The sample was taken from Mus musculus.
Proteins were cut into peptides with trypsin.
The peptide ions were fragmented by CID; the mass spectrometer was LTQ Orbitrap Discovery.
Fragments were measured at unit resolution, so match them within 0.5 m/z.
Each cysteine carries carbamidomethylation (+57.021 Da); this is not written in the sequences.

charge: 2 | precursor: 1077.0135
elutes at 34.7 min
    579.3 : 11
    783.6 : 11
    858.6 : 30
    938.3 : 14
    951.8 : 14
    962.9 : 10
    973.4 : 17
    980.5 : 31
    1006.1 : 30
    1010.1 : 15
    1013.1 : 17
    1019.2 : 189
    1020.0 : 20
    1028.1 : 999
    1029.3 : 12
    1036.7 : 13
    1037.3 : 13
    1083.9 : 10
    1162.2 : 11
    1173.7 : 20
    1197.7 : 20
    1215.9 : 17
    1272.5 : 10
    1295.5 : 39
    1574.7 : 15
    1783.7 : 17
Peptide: RIS(+79.97)QTSQVSIDAAHGYSPR - 0.40 or RISQTS(+79.97)QVSIDAAHGYSPR - 0.40
Fragment annotation for the leading candidate: y5 579.3, b7-H3PO4 783.6, y8 858.6, b8 980.5, prec-H3PO4^2 1028.1, y11 1173.7, b11-H3PO4 1197.7, b11 1295.5, b14 1574.7